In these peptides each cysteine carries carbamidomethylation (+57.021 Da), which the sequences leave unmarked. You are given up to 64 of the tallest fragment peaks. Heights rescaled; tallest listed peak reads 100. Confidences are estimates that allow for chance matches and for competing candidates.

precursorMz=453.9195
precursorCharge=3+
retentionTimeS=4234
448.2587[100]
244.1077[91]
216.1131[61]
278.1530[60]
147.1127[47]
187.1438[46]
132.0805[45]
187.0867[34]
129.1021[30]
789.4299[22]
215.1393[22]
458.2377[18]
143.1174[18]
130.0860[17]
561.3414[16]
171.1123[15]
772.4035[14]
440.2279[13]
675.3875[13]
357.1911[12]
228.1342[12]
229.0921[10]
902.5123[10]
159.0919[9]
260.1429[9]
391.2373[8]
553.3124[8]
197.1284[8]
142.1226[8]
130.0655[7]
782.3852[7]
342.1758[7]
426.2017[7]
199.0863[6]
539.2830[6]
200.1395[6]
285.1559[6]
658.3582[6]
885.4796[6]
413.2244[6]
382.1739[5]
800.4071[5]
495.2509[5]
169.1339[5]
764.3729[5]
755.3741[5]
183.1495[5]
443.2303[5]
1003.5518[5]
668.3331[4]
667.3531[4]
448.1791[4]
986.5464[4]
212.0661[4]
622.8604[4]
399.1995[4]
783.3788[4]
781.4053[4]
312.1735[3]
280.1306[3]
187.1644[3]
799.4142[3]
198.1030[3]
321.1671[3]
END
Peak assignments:
y1 +K	147.1127
y2 +M	278.1530
y3 +I	391.2373
y4 +G	448.2587
y5 +I	561.3414
y6 +N	675.3875
y7 +N	789.4299
y8 +I	902.5123
y9 +T	1003.5518
b2 +GW	244.1077
b3 +L	357.1911
b4 +T	458.2377
b7 +INN	799.4142
y1-H2O	129.1021
y1-NH3	130.0860
y2-H2O	260.1429
y6-NH3	658.3582
y7-NH3	772.4035
y8-NH3	885.4796
y9-NH3	986.5464
b4-H2O	440.2279
b5-H2O	553.3124
b6-H2O	667.3531
b6-NH3	668.3331
b7-H2O	781.4053
b7-NH3	782.3852
a2	216.1131
internal-IG-CO	143.1174
internal-IG	171.1123
internal-LT-CO	187.1438
internal-LT-H2O	197.1284
internal-IN-CO	200.1395
internal-LT	215.1393
internal-IN	228.1342
internal-NN	229.0921
internal-NIG	285.1559
internal-INN	342.1758
internal-NNIG	399.1995
imm(W)	159.0919
Peptide call: GWLTINNIGIMK (prob. 99%)
Modifications: none | Formula: C62H102N16O16S | Precursor error: -1.0 ppm | Explained intensity: 80% | Bond coverage: 10 of 11

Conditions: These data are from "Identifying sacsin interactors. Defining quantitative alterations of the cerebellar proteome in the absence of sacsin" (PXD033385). The study covers Homo sapiens and Mus musculus. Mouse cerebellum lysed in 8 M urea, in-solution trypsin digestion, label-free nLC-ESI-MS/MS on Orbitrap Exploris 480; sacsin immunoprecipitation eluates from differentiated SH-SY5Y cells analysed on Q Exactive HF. Protease for the digest: trypsin. Ions fragmented via HCD.